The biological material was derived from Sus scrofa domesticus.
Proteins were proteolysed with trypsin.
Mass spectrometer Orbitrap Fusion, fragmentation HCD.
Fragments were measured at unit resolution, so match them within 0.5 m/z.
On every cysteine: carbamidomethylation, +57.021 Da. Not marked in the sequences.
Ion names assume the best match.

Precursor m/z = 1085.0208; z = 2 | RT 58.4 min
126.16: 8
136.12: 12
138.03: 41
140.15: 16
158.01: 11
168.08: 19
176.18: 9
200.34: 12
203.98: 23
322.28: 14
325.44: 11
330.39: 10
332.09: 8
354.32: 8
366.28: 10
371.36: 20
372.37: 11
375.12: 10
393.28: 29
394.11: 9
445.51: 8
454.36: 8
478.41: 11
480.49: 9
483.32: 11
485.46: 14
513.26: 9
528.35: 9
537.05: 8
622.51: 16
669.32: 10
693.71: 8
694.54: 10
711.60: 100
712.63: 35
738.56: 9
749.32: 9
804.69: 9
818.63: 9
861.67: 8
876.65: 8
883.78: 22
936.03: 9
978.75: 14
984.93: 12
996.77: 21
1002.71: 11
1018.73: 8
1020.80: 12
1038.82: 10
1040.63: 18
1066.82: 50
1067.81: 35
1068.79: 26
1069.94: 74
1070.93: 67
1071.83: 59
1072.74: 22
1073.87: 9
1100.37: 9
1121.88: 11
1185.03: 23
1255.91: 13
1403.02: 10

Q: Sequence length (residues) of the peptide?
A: Residues: 20.

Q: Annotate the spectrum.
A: y3 +PVR (371.36), y6 +PNE (711.60), y8 +GD (883.78), y9 +T (984.93), y11 +LS (1185.03), y12 +A (1255.91), y13 +F (1403.02), b3 +SAY (322.28), b4 +A (393.28), y6-NH3 (694.54), a5 (478.41), Imm-Y (136.12), b4 isotope (394.11), y6 isotope (712.63)

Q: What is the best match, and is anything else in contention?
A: SAYALCTFALSTGDPNEPVR [99%]

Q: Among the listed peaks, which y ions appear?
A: y3, y6, y8, y9, y11, y12 and y13.

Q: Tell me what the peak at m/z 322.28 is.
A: The peak at m/z 322.28 belongs to b3, i.e. the first 3 residues (SAY), charge 1+.